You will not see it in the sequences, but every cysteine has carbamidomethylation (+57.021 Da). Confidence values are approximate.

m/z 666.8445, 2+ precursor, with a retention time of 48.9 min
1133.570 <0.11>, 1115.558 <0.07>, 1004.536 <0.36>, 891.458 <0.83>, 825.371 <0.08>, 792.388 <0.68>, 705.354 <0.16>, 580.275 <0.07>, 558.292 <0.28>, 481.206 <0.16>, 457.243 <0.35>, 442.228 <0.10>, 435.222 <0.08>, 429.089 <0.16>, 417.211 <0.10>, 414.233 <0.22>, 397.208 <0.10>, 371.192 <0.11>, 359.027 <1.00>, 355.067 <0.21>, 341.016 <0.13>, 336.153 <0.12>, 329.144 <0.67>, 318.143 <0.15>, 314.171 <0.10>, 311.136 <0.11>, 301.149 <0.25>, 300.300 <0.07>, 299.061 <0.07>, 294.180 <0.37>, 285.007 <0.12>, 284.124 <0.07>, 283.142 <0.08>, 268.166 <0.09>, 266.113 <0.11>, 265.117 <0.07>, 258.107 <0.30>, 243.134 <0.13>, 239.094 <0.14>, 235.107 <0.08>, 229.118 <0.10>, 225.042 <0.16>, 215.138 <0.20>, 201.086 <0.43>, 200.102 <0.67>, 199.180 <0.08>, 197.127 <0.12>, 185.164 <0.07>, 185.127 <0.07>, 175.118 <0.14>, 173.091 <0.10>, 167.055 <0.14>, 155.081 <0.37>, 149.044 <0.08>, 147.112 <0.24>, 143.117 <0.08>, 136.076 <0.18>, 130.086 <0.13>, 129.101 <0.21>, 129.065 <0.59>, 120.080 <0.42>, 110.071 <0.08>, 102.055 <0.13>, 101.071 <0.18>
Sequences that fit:
1) AGAEIVSFTYFK (confidence 0.99)
Mods: none
Monoisotopic mass: 1331.6762 Da
Mass error: -1.3 ppm
Cleavages seen: 10 of 11
Precursor neutral mass: 1331.674 Da
Annotation:
1133.570 <0.11> <?>, 1115.558 <0.07> <?>, 1004.536 <0.36> <y8>, 891.458 <0.83> <y7>, 825.371 <0.08> <?>, 792.388 <0.68> <y6>, 705.354 <0.16> <y5>, 580.275 <0.07> <?>, 558.292 <0.28> <y4>, 481.206 <0.16> <?>, 457.243 <0.35> <y3>, 442.228 <0.10> <b5>, 435.222 <0.08> <int. VSFT>, 429.089 <0.16> <?>, 417.211 <0.10> <?>, 414.233 <0.22> <a5>, 397.208 <0.10> <?>, 371.192 <0.11> <int. GAEI>, 359.027 <1.00> <?>, 355.067 <0.21> <?>, 341.016 <0.13> <?>, 336.153 <0.12> <int. SFT>, 329.144 <0.67> <b4>, 318.143 <0.15> <int. SFT-H2O>, 314.171 <0.10> <int. AEI>, 311.136 <0.11> <b4-H2O>, 301.149 <0.25> <a4>, 300.300 <0.07> <?>, 299.061 <0.07> <?>, 294.180 <0.37> <y2>, 285.007 <0.12> <?>, 284.124 <0.07> <?>, 283.142 <0.08> <?>, 268.166 <0.09> <?>, 266.113 <0.11> <?>, 265.117 <0.07> <int. TY>, 258.107 <0.30> <int. GAE>, 243.134 <0.13> <int. EI>, 239.094 <0.14> <?>, 235.107 <0.08> <int. SF>, 229.118 <0.10> <?>, 225.042 <0.16> <?>, 215.138 <0.20> <int. EI-CO>, 201.086 <0.43> <int. AE>, 200.102 <0.67> <b3>, 199.180 <0.08> <?>, 197.127 <0.12> <?>, 185.164 <0.07> <?>, 185.127 <0.07> <?>, 175.118 <0.14> <?>, 173.091 <0.10> <int. AE-CO>, 167.055 <0.14> <?>, 155.081 <0.37> <?>, 149.044 <0.08> <?>, 147.112 <0.24> <y1>, 143.117 <0.08> <?>, 136.076 <0.18> <immonium Y>, 130.086 <0.13> <y1-NH3>, 129.101 <0.21> <y1-H2O>, 129.065 <0.59> <b2>, 120.080 <0.42> <immonium F>, 110.071 <0.08> <?>, 102.055 <0.13> <immonium E>, 101.071 <0.18> <a2>

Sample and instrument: The peptides result from digestion with trypsin. Spectra from Q Exactive HF-X.